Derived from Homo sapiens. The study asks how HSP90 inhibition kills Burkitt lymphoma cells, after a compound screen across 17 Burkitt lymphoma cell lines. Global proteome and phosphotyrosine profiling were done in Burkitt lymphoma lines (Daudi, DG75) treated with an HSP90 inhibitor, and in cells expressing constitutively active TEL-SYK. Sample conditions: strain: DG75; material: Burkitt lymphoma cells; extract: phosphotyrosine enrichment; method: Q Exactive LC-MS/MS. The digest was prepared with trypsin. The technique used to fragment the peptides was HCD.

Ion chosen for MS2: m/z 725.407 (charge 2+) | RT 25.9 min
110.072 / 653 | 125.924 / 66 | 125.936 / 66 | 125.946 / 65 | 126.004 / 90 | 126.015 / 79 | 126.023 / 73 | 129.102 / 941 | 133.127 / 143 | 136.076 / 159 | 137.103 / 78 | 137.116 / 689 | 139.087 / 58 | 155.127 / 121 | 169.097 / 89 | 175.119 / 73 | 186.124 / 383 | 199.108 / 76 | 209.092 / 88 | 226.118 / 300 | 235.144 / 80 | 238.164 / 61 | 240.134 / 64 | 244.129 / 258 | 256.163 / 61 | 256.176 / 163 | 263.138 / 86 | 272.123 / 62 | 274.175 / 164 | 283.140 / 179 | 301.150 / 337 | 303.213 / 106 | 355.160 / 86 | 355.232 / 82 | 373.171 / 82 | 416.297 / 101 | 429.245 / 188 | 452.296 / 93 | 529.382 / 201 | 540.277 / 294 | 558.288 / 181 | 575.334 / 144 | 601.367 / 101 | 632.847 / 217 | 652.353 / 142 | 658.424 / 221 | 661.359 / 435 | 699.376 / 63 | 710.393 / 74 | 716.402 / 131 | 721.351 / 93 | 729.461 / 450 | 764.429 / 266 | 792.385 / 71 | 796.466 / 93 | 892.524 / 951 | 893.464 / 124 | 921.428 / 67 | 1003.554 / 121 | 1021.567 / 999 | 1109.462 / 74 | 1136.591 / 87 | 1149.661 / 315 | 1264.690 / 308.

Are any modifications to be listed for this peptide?
Nope.

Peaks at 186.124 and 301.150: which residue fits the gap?
Subtraction gives 115.026, which matches the residue mass of aspartate (D) (115.027).

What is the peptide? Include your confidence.
GKDKEYAEIIRK
Certainty: very strong, 99%
Next best: none

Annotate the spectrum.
[(129.102, "y(1)-H2O+"), (136.076, "immonium Y"), (169.097, "b(2)-NH3+"), (186.124, "b(2)+"), (244.129, "internal-KD"), (283.140, "b(3)-H2O+"), (301.150, "b(3)+"), (303.213, "y(2)+"), (355.160, "internal-DKE-H2O"), (373.171, "internal-DKE"), (416.297, "y(3)+"), (429.245, "b(4)+"), (529.382, "y(4)+"), (540.277, "b(5)-H2O+"), (558.288, "b(5)+"), (575.334, "y(9)++"), (632.847, "y(10)++"), (652.353, "b(11)++"), (658.424, "y(5)+"), (716.402, "precursor-H2O++"), (721.351, "b(6)+"), (729.461, "y(6)+"), (792.385, "b(7)+"), (892.524, "y(7)+"), (921.428, "b(8)+"), (1003.554, "y(8)-H2O+"), (1021.567, "y(8)+"), (1149.661, "y(9)+"), (1264.690, "y(10)+")]